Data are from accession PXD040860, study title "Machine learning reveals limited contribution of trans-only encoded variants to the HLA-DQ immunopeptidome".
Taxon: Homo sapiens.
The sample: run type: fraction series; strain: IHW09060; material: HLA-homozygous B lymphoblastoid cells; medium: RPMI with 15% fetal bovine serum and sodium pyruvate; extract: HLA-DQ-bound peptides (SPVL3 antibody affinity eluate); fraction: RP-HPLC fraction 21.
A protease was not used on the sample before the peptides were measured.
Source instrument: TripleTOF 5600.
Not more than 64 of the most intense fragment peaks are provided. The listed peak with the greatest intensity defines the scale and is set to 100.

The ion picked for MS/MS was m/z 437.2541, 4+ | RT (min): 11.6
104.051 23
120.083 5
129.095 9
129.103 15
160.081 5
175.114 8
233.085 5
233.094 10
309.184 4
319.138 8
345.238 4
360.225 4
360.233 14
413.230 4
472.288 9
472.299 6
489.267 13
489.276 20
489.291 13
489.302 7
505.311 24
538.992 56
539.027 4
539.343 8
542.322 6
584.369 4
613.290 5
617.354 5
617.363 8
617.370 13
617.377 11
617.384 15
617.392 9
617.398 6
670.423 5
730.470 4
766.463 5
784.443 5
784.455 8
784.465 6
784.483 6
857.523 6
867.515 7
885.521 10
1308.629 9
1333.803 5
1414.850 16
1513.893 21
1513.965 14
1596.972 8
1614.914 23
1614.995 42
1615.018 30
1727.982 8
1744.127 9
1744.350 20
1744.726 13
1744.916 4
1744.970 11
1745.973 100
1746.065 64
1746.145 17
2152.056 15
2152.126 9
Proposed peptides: {"MTVTRLVNTLKEGKR": 0.99}
PTMs: none | Elemental formula: C74H136N24O22S | Calculated monoisotopic mass: 1744.9982 Da | Precursor mass error: -6.2 ppm | Share of listed intensity explained: 32% | Backbone bonds with an ion: 8 of 14 | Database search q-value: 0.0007 | Source protein: Tyrosine-protein kinase JAK1 (JAK1, P23458) | Measured neutral mass: 1744.987 Da
Fragment assignments: 104.051 -> immonium M, 175.114 -> y1, 233.094 -> b2, 309.184 -> y5^2, 360.233 -> y3, 472.288 -> y12^3, 489.276 -> y4, 505.311 -> y13^3, 538.992 -> y14^3, 617.370 -> y5, 730.470 -> y6, 784.443 -> b7-NH3, 1414.850 -> y12, 1513.893 -> y13, 1596.972 -> y14-H2O, 1614.995 -> y14